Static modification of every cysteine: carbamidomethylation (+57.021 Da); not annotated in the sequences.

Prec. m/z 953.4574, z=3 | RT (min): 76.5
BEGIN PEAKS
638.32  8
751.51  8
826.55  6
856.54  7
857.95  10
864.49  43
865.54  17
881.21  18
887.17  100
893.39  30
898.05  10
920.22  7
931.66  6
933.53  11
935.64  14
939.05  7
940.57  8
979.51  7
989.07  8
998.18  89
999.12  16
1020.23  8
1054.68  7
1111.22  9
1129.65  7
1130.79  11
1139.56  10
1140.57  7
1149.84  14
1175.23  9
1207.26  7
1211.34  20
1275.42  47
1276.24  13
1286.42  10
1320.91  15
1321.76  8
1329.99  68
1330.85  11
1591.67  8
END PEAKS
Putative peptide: TVSGTDCVAKEATEAAKCN[Deamidated]LLAEKQY (98%)
Mods: deamidation on N19
Chemical formula: C119H196N32O45S2
Matched intensity: 75%
Cleavages seen: 14 of 25
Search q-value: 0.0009
From protein: Alpha-2-HS-glycoprotein (AHSG, P02765)
Order not fixed by the main ion series: T1-V2, G4-T5, C7-V8, A9-A16, A22-E23
What each peak is:
y5: 638.32
y6: 751.51
y23^3: 857.95
y7: 864.49
y7 13C: 865.54
y24^3: 887.17
b25^3: 893.39
b18-18^2: 931.66
b18^2: 940.57
y8: 979.51
b19-18^2: 989.07
b19^2: 998.18
y18^2: 1020.23
b20^2: 1054.68
b21^2: 1111.22
y9: 1139.56
y20^2: 1149.84
y21^2: 1207.26
b23^2: 1211.34
b24^2: 1275.42
y23^2: 1286.42
y24^2: 1329.99
b16: 1591.67

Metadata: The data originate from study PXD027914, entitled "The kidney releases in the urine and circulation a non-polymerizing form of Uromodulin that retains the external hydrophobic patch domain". Taxonomy: Homo sapiens. Conditions of this sample: method: Orbitrap Fusion Lumos, chymotrypsin digest, CID. The proteins had been digested by chymotrypsin. Fragmentation method: CID. Expect fragment mass errors of up to 0.5 m/z.